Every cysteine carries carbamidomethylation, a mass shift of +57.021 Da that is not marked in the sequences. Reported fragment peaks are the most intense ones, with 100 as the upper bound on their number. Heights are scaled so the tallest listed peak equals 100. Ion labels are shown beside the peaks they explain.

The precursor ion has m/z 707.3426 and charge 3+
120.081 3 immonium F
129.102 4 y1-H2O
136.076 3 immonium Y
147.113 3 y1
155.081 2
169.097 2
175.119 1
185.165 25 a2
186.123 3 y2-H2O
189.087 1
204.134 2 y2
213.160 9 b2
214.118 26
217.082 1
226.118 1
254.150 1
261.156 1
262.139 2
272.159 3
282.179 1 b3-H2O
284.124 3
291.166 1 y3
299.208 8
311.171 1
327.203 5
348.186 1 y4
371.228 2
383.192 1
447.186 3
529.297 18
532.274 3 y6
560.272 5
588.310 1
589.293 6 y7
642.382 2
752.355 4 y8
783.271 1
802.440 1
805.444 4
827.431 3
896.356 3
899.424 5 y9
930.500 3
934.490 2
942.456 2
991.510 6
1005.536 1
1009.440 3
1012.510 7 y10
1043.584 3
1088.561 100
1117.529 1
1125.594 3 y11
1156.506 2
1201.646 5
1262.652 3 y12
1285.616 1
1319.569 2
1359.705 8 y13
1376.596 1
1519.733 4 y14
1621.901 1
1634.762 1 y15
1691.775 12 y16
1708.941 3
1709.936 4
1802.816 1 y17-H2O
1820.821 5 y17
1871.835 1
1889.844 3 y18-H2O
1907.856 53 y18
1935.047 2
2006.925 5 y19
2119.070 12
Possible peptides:
#1 LVSEGDCPHLLFYGPSGSGK: 99%
Modifications: only the fixed ones | Calculated monoisotopic mass: 2119.0044 Da | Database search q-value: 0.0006 | Measured neutral mass: 2119.006 Da

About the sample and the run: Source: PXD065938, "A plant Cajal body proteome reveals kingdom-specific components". The sample comes from Nicotiana benthamiana. Experimental condition: material: leaf nuclear fractions and isolated Cajal bodies; extract: fluorescence-activated sorted nuclei and particles, crosslink reversed; method: label-free, Orbitrap Exploris 480, top20 HCD; pooled peak list. Peptides were produced with trypsin as the protease. Multiply charged fragments may be listed at their singly charged m/z, since the data were charge-deconvoluted.